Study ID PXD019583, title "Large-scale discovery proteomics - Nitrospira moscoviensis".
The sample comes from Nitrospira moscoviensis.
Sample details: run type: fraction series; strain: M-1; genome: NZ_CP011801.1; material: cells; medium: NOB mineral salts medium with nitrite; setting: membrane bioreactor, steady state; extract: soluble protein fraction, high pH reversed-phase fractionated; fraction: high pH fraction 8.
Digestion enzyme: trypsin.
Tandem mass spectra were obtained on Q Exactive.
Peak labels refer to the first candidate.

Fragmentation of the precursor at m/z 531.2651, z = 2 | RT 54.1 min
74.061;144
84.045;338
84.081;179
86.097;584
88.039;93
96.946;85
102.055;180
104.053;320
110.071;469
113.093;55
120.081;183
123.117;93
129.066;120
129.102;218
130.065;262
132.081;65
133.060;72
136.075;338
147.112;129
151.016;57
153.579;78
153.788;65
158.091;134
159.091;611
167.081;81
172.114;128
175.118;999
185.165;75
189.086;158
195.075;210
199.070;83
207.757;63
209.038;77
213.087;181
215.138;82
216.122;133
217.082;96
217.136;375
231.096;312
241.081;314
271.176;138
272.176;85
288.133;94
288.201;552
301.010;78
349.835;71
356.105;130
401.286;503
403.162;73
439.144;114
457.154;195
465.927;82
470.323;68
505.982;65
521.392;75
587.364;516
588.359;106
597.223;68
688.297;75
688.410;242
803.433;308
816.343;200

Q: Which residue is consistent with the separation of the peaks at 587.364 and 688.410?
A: Difference 101.046, in line with threonine (T) (residue mass 101.048).

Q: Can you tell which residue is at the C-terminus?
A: That is arginine (R).

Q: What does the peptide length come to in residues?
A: 8 residues in total.

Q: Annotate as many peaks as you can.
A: 175.118 = y1 +R | 288.201 = y2 +L | 401.286 = y3 +I | 587.364 = y4 +W | 688.410 = y5 +T | 803.433 = y6 +D | 158.091 = y1-17 | 271.176 = y2-17 | 241.081 = b2-18 | 356.105 = b3-18 | 457.154 = b4-18 | 102.055 = a1 | 231.096 = a2 | 189.086 = internal DT-28 | 199.070 = internal DT-18 | 217.082 = internal DT | 288.133 = internal TW | 74.061 = immonium T | 84.045 = immonium E-18 | 86.097 = immonium L/I | 88.039 = immonium D | 159.091 = immonium W

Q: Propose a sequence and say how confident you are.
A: EEDTWILR, probability 0.99

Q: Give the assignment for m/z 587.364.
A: m/z: 587.364 | Ion: y4 | Description: the last 4 residues (WILR), charge 1+